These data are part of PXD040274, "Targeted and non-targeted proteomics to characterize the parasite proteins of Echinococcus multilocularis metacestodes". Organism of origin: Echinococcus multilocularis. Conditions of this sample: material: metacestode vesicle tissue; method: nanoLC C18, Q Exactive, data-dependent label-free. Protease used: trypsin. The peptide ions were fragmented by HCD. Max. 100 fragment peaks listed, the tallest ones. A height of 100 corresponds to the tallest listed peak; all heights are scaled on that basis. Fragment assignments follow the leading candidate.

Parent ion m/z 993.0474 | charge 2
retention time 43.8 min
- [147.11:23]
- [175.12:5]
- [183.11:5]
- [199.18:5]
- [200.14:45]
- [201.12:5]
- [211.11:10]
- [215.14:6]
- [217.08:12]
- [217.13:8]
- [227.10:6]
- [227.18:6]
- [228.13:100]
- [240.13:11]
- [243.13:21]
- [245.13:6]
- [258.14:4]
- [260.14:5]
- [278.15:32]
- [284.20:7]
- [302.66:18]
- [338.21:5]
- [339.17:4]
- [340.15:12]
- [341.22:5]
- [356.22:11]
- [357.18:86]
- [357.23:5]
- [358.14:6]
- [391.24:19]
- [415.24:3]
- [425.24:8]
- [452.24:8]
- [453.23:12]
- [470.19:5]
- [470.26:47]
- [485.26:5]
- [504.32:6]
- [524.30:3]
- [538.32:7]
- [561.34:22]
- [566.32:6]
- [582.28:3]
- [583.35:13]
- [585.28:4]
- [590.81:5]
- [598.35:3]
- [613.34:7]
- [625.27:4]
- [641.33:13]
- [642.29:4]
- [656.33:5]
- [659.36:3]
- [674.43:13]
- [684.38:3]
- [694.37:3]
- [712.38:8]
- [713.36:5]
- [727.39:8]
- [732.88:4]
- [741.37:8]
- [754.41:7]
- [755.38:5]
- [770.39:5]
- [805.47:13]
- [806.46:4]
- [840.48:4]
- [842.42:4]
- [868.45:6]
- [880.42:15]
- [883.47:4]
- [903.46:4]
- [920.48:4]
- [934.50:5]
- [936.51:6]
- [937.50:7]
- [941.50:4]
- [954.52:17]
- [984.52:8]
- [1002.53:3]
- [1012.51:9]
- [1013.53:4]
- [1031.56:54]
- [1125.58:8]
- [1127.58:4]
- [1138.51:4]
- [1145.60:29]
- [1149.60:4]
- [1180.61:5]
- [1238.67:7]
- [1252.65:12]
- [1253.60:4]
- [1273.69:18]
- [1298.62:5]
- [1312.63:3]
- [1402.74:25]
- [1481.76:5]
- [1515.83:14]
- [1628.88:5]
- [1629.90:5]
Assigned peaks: {"147.11": "y1", "199.18": "internal LL-28", "200.14": "a2", "211.11": "b2-17", "215.14": "internal LE-28", "217.13": "internal ML-28", "227.10": "internal PE", "227.18": "internal LL", "228.13": "b2", "240.13": "internal EK-18", "243.13": "internal LE", "245.13": "internal ML", "258.14": "internal EK", "260.14": "y2-18", "278.15": "y2", "284.20": "internal LGL", "338.21": "internal LEL-18", "339.17": "b3-18", "340.15": "b3-17", "356.22": "internal LEL", "357.18": "b3", "391.24": "y3", "415.24": "internal MLGL", "452.24": "b4-18", "453.23": "b4-17", "470.26": "b4", "485.26": "internal ELLE", "504.32": "y4", "561.34": "y5", "566.32": "b5-17", "583.35": "b5", "590.81": "b10^2+", "641.33": "internal PEMLGL", "656.33": "b11^2+", "674.43": "y6", "694.37": "b6-18", "712.38": "b6", "732.88": "b13-17^2+", "805.47": "y7", "806.46": "y14-17^2+", "840.48": "b7", "934.50": "y8", "936.51": "b8-18", "937.50": "b8-17", "954.52": "b8", "984.52": "precursor-17^2+", "1031.56": "y9", "1127.58": "y10-18", "1145.60": "y10", "1180.61": "b10", "1273.69": "y11", "1402.74": "y12", "1481.76": "b13", "1515.83": "y13"}
Ranking:
1. NLELLEKNPEMLGLLMK: confident
Modifications: none | Elemental formula: C88H153N21O26S2 | Calculated monoisotopic mass: 1984.0737 Da | Share of listed intensity explained: 76% | Cleavages seen: 15 of 16 | From protein: Stress-induced-phosphoprotein 1 (EmuJ_000264900, A0A087W2F4)